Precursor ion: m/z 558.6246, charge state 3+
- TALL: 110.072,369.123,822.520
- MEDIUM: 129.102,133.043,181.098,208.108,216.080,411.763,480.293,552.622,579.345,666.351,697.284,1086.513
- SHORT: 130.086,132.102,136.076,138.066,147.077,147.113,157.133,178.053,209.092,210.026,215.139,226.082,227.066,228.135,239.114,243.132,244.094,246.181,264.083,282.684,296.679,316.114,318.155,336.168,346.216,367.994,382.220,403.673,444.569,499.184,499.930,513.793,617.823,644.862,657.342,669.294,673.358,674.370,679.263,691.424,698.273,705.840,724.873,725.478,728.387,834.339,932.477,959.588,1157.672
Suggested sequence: QPC(cam)MPTHPQRPLVL, firm
Molecular formula: C73H120N22O19S2; Calculated mass: 1672.8542 Da; Explained intensity: 63%; Bond coverage: 7 of 13; Order taken from the database: Q1-P2, P5-T6, Q9-V13
Ions assigned: 110.072 is imm(H), 132.102 is y1, 133.043 is imm(C(cam)), 208.108 is b2-H2O, 209.092 is b2-NH3, 239.114 is int. TH, 318.155 is int. PTH-H2O, 336.168 is int. PTH, 369.123 is b3-NH3, 382.220 is int. PQR, 411.763 is y7++, 480.293 is y8++, 499.184 is b4-H2O, 552.622 is parent-H2O+++, 579.345 is y10++, 644.862 is y11++, 691.424 is int. PQRPLV, 697.284 is b6-H2O, 698.273 is b6-NH3, 724.873 is y12++, 725.478 is y6, 822.520 is y7, 834.339 is b7-H2O, 959.588 is y8, 1157.672 is y10

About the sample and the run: For digestion, trypsin was used. The fragmentation method was HCD, and the measurements were made on Q Exactive.